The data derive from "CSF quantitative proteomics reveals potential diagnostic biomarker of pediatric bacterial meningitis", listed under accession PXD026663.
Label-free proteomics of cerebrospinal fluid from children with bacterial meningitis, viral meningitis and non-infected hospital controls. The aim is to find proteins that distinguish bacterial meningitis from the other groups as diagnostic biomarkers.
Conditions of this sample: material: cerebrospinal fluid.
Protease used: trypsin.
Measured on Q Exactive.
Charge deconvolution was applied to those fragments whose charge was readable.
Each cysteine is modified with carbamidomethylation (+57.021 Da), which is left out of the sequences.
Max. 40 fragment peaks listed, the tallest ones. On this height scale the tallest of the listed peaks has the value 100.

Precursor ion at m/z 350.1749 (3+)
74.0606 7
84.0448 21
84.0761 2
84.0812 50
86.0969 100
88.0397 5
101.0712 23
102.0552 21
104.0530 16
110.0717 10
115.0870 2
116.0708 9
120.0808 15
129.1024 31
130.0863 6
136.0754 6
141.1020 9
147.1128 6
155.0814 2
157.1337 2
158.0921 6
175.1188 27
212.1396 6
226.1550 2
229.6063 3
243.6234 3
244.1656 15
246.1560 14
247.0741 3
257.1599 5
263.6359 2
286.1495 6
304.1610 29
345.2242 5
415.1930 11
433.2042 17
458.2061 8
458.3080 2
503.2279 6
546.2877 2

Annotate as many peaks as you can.
175.12 -> y1, 304.16 -> y2, 546.29 -> y4, 257.16 -> b3, 503.23 -> b5, 158.09 -> y1-NH3, 286.15 -> y2-H2O, 120.08 -> b3-H2O++, 247.07 -> int(MD), 84.04 -> imm. E-H2O, 84.08 -> imm. K-NH3, 86.10 -> imm. L/I, 88.04 -> imm. D, 102.06 -> imm. E, 104.05 -> imm. M

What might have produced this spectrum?
KGAMDELER - fairly high or KGAMDLEER - very low